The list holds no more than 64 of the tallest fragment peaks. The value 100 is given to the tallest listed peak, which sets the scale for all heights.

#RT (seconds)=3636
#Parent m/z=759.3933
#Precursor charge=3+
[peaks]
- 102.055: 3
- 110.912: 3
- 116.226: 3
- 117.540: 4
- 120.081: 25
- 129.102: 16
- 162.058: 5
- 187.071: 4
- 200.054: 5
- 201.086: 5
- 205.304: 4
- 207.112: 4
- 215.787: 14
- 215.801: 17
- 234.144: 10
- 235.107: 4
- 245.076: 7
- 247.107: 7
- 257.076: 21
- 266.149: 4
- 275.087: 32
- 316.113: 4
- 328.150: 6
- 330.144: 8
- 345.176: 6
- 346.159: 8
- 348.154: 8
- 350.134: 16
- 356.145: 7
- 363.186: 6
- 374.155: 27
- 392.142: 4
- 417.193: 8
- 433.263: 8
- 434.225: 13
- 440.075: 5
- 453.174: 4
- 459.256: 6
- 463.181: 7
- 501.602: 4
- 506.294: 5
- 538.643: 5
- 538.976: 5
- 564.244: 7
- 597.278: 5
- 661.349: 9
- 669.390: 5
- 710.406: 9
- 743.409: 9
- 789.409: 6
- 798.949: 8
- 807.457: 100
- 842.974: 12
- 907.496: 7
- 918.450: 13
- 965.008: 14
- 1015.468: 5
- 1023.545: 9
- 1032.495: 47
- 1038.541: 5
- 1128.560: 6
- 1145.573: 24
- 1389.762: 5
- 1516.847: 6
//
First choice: (ac)-ASFDEAPPGNAKAGEKIFRTK (confidence 0.90)
Share of listed intensity explained: 39%
Backbone bonds with an ion: 7 of 20
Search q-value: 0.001
Precursor neutral mass: 2275.158 Da
Matched peaks: immonium E 102.055, immonium F 120.081, y1-H2O 129.102, b2 201.086, APP internal 266.149, DEA internal 316.113, b3-H2O 330.144, b3 348.154, SFD internal 350.134, FDE internal 392.142, b4 463.181, y13++ 710.406, y15-NH3++ 798.949, y15++ 807.457, y16++ 842.974, y17++ 907.496, y18++ 965.008, y19++ 1038.541, y14 1516.847

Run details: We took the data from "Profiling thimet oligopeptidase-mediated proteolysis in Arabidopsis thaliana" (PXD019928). Derived from Arabidopsis thaliana. Label-free peptidomics compares the endogenous leaf peptidome of wild-type Arabidopsis (Col-0) with a top1top2 thimet oligopeptidase double knockout to find putative TOP substrates in vivo. Three biological replicates per genotype were grown for 6 weeks and leaves harvested. Sample conditions: strain: Col-0; material: leaf (rosette); time: 6 weeks; extract: TCA/acetone extract, SCX peptide enrichment. The peptides result from digestion with trypsin. The instrument was Q Exactive HF-X.